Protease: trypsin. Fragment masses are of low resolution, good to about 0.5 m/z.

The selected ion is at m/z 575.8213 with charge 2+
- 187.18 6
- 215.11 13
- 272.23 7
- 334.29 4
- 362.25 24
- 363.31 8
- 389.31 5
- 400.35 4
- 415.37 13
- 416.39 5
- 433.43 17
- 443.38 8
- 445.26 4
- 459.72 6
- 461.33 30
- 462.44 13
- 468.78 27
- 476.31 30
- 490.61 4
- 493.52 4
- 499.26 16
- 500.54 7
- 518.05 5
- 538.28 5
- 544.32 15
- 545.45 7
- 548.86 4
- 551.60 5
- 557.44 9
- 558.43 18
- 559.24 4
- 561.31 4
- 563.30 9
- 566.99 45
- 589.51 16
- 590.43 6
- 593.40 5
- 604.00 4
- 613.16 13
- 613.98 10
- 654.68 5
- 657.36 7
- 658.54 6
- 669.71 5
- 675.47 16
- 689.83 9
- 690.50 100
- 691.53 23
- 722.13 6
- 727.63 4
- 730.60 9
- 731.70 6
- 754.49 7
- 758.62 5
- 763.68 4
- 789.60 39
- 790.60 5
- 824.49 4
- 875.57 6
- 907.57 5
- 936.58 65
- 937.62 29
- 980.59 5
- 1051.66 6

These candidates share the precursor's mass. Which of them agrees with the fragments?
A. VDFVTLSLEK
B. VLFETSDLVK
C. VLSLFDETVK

A: VDFVTLSLEK. Match counts for b and y ions: 13 for A, 3 for B and 3 for C.

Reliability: high, 99%
Annotation: a2 = 187.18, b2 = 215.11, a3 = 334.29, b3 = 362.25, b3 isotope = 363.31, y3 = 389.31, b4-H2O = 443.38, b4 = 461.33, b4 isotope = 462.44, y8^2 = 468.78, y4 = 476.31, b5-H2O = 544.32, b5-H2O isotope = 545.45, parent-H2O^2 = 566.99, y5 = 589.51, y5 isotope = 590.43, b6-H2O = 657.36, b6 = 675.47, y6 = 690.50, y6 isotope = 691.53, y7 = 789.60, y7 isotope = 790.60, b8 = 875.57, y8 = 936.58, y8 isotope = 937.62, y9 = 1051.66